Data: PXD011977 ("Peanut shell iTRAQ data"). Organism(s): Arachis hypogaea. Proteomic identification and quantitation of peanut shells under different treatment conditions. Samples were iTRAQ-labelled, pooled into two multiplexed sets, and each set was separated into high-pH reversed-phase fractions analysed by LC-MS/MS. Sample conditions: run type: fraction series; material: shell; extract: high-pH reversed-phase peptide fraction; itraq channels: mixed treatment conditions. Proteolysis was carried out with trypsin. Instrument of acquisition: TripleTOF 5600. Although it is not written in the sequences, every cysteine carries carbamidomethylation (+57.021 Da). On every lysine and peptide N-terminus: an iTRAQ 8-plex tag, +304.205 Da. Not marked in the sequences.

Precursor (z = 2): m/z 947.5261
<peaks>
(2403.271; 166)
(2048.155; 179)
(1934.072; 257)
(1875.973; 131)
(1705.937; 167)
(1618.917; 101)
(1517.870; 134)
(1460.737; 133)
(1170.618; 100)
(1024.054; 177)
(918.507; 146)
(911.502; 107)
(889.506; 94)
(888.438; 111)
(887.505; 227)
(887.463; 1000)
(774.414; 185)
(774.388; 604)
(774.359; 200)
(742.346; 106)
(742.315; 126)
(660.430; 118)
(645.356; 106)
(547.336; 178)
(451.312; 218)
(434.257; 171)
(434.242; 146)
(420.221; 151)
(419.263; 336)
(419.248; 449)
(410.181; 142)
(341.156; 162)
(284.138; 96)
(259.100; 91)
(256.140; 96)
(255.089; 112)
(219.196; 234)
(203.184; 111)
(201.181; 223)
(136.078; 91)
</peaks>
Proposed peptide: ELLEELASLGDTSGR
Confidence: 0.90
Modifications: only the fixed ones | Mass error: +20.0 ppm | Matched intensity: 20% | Cleavages seen: 5 of 14 | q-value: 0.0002 | Neutral mass: 1893.038 Da | Residues the ladder does not order: L6-D11, T12-R15
Interpreted peaks:
774.39  y8-H2O
547.34  b2
434.26  b1
420.22  y4
918.51  b5
1460.74  y14
660.43  b3